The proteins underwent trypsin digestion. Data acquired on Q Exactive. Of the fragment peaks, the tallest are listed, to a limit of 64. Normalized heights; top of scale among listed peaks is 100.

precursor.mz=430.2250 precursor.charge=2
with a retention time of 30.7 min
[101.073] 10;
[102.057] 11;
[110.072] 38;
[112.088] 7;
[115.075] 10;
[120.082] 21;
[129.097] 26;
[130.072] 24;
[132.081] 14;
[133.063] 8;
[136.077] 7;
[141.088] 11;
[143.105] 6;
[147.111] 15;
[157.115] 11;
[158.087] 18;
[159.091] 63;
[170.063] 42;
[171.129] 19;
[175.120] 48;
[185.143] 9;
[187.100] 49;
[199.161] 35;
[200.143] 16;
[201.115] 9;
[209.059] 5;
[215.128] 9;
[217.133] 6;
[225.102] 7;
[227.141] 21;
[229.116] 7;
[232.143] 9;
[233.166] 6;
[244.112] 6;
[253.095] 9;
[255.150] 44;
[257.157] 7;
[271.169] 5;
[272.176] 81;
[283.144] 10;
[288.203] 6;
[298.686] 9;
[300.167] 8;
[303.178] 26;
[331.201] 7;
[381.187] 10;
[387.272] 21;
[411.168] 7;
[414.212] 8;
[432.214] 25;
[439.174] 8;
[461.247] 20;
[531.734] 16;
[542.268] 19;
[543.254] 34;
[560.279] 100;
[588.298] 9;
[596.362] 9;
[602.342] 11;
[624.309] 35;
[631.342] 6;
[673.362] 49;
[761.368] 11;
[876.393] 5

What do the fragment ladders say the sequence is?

The precursor's neutral mass is 858.435 Da, given m/z 430.2250 and charge 2+.

Take water plus a proton (19.018) as the start and read the y series from the C-terminus:
y1 175.120: +156.102 = R
y2 232.143: +57.023 = G
y3 303.178: +71.035 = A
y4 432.214: +129.036 = E
y5 560.279: +128.065 = Q
y6 673.362: +113.083 = L/I
Subtracting the last y ion from MH+: 186.08 = W

Matched to WIQEAGR, 858.435 Da calc. The ladders do not distinguish L from I.

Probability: 0.99
Annotated peaks:
m/z 560.279: y5
m/z 272.176: a2
m/z 159.091: immonium W
m/z 673.362: y6
m/z 175.120: y1
m/z 543.254: y5-NH3
m/z 303.178: y3
m/z 432.214: y4
m/z 542.268: y5-H2O
m/z 232.143: y2
m/z 414.212: y4-H2O
m/z 300.167: b2
m/z 112.088: immonium R-NH3